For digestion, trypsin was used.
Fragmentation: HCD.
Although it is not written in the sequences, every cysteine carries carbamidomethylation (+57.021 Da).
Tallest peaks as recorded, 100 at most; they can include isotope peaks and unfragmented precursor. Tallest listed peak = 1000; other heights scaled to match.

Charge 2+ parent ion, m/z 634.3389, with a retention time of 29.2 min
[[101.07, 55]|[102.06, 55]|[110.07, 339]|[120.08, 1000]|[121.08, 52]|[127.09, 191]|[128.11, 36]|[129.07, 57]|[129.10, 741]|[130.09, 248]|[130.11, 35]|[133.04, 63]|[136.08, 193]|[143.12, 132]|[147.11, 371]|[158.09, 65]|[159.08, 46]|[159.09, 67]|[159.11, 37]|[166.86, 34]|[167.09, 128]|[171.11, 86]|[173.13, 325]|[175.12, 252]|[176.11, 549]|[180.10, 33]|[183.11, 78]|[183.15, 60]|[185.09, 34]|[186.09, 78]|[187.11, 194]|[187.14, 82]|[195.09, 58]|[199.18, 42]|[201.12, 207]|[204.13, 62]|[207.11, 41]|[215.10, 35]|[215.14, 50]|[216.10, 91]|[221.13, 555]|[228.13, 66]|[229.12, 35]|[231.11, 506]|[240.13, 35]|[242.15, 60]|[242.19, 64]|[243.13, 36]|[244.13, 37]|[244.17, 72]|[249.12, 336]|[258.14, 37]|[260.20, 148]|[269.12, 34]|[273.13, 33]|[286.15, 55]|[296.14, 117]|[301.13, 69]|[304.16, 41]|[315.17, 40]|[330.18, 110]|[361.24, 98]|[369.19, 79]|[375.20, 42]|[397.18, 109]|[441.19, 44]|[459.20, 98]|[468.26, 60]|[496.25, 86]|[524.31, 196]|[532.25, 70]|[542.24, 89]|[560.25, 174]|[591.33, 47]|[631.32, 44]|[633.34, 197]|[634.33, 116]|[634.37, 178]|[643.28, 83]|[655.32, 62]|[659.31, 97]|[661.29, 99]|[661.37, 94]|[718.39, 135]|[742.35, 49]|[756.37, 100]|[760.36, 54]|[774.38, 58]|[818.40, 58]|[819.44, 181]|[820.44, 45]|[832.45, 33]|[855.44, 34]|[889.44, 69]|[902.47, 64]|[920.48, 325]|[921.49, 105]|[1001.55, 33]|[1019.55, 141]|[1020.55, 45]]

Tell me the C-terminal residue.
Lysine [K].

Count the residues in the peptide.
11 residues.

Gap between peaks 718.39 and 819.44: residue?
The peaks are 101.05 apart, matching threonine (T) with residue mass 101.05.

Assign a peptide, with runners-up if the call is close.
  FTVTTGHYTIK | 0.99

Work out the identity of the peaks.
110.07 H immonium, 120.08 F immonium, 121.08 F immonium isotope, 129.10 y1-H2O, 130.09 y1-NH3, 130.11 y1-H2O isotope, 136.08 Y immonium, 147.11 y1, 159.08 internal TG, 167.09 internal GH-CO, 173.13 internal TV-CO, 183.11 internal TV-H2O, 187.14 internal TI-CO, 195.09 internal GH, 201.12 internal TV, 215.14 internal TI, 221.13 a2, 231.11 b2-H2O, 242.19 y2-H2O, 249.12 b2, 260.20 y2, 273.13 internal HY-CO, 296.14 internal TGH, 301.13 internal HY, 330.18 b3-H2O, 361.24 y3, 397.18 internal TTGH, 459.20 internal TGHY, 524.31 y4, 634.33 precursor^2, 661.37 y5, 718.39 y6, 819.44 y7, 820.44 y7 isotope, 902.47 y8-H2O, 920.48 y8, 921.49 y8 isotope, 1001.55 y9-H2O, 1019.55 y9, 1020.55 y9 isotope

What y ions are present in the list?
y1, y2, y3, y4, y5, y6, y7, y8 and y9.

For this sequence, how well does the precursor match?
The calculated m/z equals 634.3377; accordingly, the error equals +1.9 ppm.

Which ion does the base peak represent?
That's F immonium at m/z 120.08, in other words the immonium ion of phenylalanine.

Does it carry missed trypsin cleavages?
No site was missed.